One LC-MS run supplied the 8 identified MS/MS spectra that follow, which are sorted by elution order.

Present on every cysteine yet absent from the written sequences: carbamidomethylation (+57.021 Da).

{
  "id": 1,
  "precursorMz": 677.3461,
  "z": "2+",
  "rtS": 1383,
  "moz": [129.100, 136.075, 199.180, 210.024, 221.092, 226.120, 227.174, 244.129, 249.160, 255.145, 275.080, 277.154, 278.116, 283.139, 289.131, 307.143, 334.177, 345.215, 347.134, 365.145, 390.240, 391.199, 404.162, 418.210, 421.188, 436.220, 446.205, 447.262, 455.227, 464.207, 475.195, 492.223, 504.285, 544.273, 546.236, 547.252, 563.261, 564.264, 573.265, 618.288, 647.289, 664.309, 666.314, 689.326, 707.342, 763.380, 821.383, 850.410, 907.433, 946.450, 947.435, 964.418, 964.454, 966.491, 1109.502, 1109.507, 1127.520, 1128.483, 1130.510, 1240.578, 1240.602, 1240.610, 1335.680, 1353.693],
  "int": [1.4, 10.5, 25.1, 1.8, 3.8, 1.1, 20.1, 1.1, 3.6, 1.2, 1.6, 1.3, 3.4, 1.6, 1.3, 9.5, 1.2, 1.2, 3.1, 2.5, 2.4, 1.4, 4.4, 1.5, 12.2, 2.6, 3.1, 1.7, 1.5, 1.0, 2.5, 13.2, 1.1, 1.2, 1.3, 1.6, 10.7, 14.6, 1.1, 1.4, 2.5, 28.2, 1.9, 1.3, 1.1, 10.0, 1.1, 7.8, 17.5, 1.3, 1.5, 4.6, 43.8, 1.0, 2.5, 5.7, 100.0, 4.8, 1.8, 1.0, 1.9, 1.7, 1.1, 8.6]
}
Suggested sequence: IIYGGSVTAANCK (99%)
Precursor error: +1.3 ppm; Observed mass: 1352.678 Da
Ion assignments: 307.143 is y2 +CK, 421.188 is y3 +N, 492.223 is y4 +A, 563.261 is y5 +A, 664.309 is y6 +T, 763.380 is y7 +V, 850.410 is y8 +S, 907.433 is y9 +G, 964.454 is y10 +G, 1127.520 is y11 +Y, 564.264 is y11++, 1240.602 is y12 +I, 227.174 is b2 +II, 390.240 is b3 +Y, 447.262 is b4 +G, 504.285 is b5 +G, 404.162 is y3-NH3, 475.195 is y4-NH3, 546.236 is y5-NH3, 647.289 is y6-NH3, 946.450 is y10-H2O, 947.435 is y10-NH3, 1109.507 is y11-H2O, 199.180 is a2, 1353.693 is precursor, 221.092 is int(YG), 226.120 is int(GSV-H2O), 244.129 is int(GSV), 249.160 is int(IY-CO), 275.080 is int(NC), 277.154 is int(IY), 278.116 is int(YGG), 334.177 is int(IYG), 365.145 is int(YGGS), 391.199 is int(IYGG), 136.075 is Y immonium

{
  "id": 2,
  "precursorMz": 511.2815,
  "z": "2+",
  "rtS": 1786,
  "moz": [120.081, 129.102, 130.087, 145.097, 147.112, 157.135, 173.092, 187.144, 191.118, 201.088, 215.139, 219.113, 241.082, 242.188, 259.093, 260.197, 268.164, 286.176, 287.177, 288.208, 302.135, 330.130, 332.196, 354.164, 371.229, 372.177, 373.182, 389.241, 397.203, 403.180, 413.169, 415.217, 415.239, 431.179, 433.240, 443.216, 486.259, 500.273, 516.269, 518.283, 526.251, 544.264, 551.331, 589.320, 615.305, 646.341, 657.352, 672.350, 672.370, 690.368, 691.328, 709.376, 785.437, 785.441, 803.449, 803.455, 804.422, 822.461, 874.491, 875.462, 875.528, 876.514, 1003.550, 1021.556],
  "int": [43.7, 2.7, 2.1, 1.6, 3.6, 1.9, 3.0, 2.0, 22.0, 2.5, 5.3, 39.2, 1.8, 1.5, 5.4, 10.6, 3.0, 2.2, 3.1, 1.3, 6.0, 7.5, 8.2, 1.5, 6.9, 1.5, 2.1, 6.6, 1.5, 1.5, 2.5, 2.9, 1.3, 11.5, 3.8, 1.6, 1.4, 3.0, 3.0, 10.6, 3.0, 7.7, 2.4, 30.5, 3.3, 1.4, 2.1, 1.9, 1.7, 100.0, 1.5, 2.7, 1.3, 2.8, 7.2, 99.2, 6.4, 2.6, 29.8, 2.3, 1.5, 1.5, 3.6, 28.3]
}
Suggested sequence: FAITAEELK (99%)
Precursor error: -0.7 ppm; Observed mass: 1020.548 Da
Ion assignments: 147.112 is y1 +K, 260.197 is y2 +L, 389.241 is y3 +E, 518.283 is y4 +E, 589.320 is y5 +A, 690.368 is y6 +T, 803.449 is y7 +I, 874.491 is y8 +A, 219.113 is b2 +FA, 332.196 is b3 +I, 433.240 is b4 +T, 875.462 is b8, 129.102 is y1-H2O, 130.087 is y1-NH3, 242.188 is y2-H2O, 371.229 is y3-H2O, 500.273 is y4-H2O, 672.350 is y6-H2O, 785.441 is y7-H2O, 415.239 is b4-H2O, 615.305 is b6-H2O, 191.118 is a2, 1021.556 is precursor, 145.097 is int(TA-CO), 173.092 is int(TA), 187.144 is int(IT-CO), 201.088 is int(AE), 215.139 is int(IT), 241.082 is int(EE-H2O), 259.093 is int(EE), 268.164 is int(AIT-H2O), 286.176 is int(AIT), 302.135 is int(TAE), 330.130 is int(AEE), 354.164 is int(EEL-H2O), 372.177 is int(EEL), 415.217 is int(ITAE), 431.179 is int(TAEE), 443.216 is int(AEEL), 120.081 is F immonium

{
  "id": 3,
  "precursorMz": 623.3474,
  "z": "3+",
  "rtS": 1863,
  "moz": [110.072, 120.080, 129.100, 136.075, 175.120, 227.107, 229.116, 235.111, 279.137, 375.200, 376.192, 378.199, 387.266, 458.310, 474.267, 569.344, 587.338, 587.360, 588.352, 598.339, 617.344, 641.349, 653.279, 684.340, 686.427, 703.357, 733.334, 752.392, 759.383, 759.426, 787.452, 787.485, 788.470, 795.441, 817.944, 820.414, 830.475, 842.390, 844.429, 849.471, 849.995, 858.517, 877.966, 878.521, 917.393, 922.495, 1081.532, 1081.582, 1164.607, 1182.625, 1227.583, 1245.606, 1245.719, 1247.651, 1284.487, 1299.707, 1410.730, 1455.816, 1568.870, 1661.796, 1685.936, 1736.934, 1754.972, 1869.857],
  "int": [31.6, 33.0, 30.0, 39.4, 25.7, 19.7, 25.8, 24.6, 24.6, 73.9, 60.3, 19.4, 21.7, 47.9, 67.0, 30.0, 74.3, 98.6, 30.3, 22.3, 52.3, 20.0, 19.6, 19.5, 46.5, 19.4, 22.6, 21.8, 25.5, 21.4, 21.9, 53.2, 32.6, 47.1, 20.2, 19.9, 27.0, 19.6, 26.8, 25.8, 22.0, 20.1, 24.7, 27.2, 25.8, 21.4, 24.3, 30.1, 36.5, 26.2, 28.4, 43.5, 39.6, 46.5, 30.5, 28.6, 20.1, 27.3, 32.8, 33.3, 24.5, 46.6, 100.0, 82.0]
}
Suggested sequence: IGELRPEQSATVEALVR (99%)
Precursor error: +2.2 ppm; Observed mass: 1867.020 Da
Ion assignments: 175.120 is y1 +R, 387.266 is y3 +LV, 458.310 is y4 +A, 587.360 is y5 +E, 686.427 is y6 +V, 787.452 is y7 +T, 858.517 is y8 +A, 1299.707 is y12, 1455.816 is y13 +R, 1568.870 is y14 +L, 849.471 is y15++ +E, 1754.972 is y16 +G, 877.966 is y16++, 569.344 is b5, 795.441 is b7 +PE, 1081.582 is b10 +QSA, 1182.625 is b11 +T, 641.349 is b12++ +V, 1410.730 is b13 +E, 1736.934 is y16-H2O, 1164.607 is b11-H2O, 617.344 is precursor-H2O+++

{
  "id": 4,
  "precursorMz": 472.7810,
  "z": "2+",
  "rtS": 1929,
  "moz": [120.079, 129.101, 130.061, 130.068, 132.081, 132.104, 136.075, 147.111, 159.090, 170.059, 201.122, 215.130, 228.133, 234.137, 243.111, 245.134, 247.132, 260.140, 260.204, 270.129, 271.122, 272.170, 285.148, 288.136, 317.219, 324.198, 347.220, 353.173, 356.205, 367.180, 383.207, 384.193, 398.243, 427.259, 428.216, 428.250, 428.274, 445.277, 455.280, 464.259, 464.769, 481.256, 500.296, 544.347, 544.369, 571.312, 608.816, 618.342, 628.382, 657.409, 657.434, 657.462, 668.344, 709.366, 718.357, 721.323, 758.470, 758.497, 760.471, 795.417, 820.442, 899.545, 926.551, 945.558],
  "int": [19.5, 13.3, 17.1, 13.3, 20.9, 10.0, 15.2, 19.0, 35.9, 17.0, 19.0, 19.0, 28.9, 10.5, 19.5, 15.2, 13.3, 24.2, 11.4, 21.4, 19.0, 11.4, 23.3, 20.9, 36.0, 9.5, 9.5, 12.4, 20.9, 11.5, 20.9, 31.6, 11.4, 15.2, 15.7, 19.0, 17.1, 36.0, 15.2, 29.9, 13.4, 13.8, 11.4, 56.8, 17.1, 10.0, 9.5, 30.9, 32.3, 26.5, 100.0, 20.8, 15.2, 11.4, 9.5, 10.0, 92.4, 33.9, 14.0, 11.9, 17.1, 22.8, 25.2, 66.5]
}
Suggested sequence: WTIVQGLK (99%)
Precursor error: -1.8 ppm; Observed mass: 943.547 Da
Ion assignments: 147.111 is y1 +K, 317.219 is y3 +GL, 445.277 is y4 +Q, 544.347 is y5 +V, 657.434 is y6 +I, 758.470 is y7 +T, 288.136 is b2 +WT, 500.296 is b4 +IV, 129.101 is y1-H2O, 428.250 is y4-NH3, 383.207 is b3-H2O, 668.344 is b6-NH3, 260.140 is a2, 464.259 is precursor-NH3++, 398.243 is int(IVQG), 159.090 is W immonium

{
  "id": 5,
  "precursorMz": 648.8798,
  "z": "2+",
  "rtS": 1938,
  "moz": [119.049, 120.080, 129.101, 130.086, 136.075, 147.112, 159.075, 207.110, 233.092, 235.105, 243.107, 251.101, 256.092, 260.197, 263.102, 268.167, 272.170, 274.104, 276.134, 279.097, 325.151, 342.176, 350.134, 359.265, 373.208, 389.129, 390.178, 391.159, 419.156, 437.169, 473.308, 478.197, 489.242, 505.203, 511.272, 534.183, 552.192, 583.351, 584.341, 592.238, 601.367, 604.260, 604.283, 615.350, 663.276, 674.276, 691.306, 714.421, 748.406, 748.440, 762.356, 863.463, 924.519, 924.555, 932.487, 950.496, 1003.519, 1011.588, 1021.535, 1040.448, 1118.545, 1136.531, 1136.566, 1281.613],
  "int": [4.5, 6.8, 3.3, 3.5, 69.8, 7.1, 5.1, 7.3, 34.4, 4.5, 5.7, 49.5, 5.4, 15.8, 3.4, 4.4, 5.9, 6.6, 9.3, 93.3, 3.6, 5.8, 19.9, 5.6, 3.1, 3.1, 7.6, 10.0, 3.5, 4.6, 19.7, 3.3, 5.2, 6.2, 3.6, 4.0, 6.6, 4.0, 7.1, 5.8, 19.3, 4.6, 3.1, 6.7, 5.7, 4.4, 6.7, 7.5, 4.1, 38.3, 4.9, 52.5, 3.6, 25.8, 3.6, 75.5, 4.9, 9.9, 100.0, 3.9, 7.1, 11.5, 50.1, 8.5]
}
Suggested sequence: VSVSPIVTIEPR (90%)
Precursor error: +0.1 ppm; Observed mass: 1295.745 Da
Ion assignments: 272.170 is y2 +PR, 615.350 is y5 +TIE, 714.421 is y6 +V, 924.555 is y8 +PI, 1011.588 is y9 +S, 373.208 is b4, 583.351 is b6 +PI, 268.167 is b3-H2O

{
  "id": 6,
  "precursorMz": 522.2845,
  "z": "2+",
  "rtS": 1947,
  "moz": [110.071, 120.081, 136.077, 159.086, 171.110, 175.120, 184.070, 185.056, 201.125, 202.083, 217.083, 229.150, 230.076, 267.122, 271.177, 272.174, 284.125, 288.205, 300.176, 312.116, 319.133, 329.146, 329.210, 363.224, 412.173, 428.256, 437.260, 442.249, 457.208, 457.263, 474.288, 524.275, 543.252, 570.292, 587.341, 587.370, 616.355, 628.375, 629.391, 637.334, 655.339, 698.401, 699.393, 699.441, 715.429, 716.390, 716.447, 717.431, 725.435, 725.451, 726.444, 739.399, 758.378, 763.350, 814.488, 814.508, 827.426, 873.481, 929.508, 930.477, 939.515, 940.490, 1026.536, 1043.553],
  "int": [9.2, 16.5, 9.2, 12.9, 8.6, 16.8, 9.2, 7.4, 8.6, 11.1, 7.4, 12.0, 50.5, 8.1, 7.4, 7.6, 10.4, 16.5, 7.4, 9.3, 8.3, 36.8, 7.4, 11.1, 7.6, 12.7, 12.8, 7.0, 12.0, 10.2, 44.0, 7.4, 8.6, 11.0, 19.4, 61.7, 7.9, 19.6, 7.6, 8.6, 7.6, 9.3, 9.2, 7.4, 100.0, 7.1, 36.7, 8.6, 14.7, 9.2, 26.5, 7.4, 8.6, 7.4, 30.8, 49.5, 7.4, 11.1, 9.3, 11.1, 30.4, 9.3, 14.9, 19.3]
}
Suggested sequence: NDVQLWIR (99%)
Precursor error: -1.5 ppm; Observed mass: 1042.554 Da
Ion assignments: 175.120 is y1 +R, 288.205 is y2 +I, 474.288 is y3 +W, 587.370 is y4 +L, 715.429 is y5 +Q, 814.488 is y6 +V, 929.508 is y7 +D, 230.076 is b2 +ND, 329.146 is b3 +V, 457.208 is b4 +Q, 570.292 is b5 +L, 271.177 is y2-NH3, 457.263 is y3-NH3, 698.401 is y5-NH3, 312.116 is b3-NH3, 202.083 is a2

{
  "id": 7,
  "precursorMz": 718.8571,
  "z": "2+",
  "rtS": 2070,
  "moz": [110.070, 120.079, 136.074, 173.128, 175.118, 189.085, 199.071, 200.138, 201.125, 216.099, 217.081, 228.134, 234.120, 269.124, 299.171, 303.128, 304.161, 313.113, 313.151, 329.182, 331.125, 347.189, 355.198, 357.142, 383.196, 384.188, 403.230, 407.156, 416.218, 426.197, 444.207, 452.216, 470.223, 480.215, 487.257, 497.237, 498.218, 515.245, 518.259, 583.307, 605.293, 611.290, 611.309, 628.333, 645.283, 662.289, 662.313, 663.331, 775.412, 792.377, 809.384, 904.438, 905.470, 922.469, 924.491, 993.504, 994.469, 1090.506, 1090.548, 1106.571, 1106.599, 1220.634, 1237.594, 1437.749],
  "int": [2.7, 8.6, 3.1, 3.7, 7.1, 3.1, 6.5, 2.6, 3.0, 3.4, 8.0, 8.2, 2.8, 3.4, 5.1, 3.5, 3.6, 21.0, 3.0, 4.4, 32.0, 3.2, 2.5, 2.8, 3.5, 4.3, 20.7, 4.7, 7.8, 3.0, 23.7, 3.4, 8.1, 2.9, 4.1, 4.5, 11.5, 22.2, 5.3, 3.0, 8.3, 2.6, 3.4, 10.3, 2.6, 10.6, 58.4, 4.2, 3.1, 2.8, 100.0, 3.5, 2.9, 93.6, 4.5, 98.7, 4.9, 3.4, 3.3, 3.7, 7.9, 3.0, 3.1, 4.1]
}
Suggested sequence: DTNLALFGSDVER (99%)
Precursor error: +3.7 ppm; Observed mass: 1435.700 Da
Ion assignments: 175.118 is y1 +R, 304.161 is y2 +E, 403.230 is y3 +V, 518.259 is y4 +D, 605.293 is y5 +S, 662.313 is y6 +G, 809.384 is y7 +F, 922.469 is y8 +L, 993.504 is y9 +A, 1106.571 is y10 +L, 1220.634 is y11 +N, 217.081 is b2 +DT, 331.125 is b3 +N, 444.207 is b4 +L, 515.245 is b5 +A, 628.333 is b6 +L, 775.412 is b7 +F, 645.283 is y6-NH3, 904.438 is y8-H2O, 199.071 is b2-H2O, 313.113 is b3-H2O, 426.197 is b4-H2O, 497.237 is b5-H2O, 498.218 is b5-NH3, 611.309 is b6-NH3, 189.085 is a2, 303.128 is a3, 416.218 is a4, 487.257 is a5, 200.138 is int(NL-CO), 216.099 is int(TN), 228.134 is int(NL), 299.171 is int(NLA), 329.182 is int(TNL), 407.156 is int(FGSD), 120.079 is F immonium

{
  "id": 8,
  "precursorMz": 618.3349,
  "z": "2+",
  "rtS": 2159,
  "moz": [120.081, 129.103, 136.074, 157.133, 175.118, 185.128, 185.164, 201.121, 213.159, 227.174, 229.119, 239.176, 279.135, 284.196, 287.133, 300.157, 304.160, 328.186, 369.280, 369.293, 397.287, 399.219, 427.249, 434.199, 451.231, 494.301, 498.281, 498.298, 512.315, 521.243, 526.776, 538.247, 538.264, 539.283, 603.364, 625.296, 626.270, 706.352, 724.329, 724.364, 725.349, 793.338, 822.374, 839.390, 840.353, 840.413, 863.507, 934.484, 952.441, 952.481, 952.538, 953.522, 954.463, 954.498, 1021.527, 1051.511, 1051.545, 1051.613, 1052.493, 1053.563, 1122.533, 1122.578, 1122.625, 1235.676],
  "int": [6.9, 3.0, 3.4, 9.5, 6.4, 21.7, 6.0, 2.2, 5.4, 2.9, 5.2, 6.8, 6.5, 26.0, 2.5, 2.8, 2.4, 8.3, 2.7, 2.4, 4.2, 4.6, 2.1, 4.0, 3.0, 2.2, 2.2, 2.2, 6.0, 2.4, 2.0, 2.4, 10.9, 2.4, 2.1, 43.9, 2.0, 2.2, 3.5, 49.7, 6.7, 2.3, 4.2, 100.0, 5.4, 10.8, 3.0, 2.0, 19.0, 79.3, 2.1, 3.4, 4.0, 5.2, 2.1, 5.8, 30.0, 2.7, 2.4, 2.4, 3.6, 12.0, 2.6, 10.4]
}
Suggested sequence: LAVLDVSSFER (99%)
Precursor error: -0.4 ppm; Observed mass: 1234.655 Da
Ion assignments: 175.118 is y1 +R, 304.160 is y2 +E, 451.231 is y3 +F, 538.264 is y4 +S, 625.296 is y5 +S, 724.364 is y6 +V, 839.390 is y7 +D, 952.481 is y8 +L, 1051.545 is y9 +V, 1122.578 is y10 +A, 185.128 is b2 +LA, 284.196 is b3 +V, 397.287 is b4 +L, 512.315 is b5 +D, 287.133 is y2-NH3, 434.199 is y3-NH3, 521.243 is y4-NH3, 706.352 is y6-H2O, 822.374 is y7-NH3, 494.301 is b5-H2O, 157.133 is a2, 185.164 is int(VL-CO), 213.159 is int(VL), 229.119 is int(LD), 328.186 is int(VLD), 120.081 is F immonium

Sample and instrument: Source organism: Schistosoma haematobium. The sample: strain: Egyptian strain. Digestion was done with trypsin. Run on TripleTOF 5600.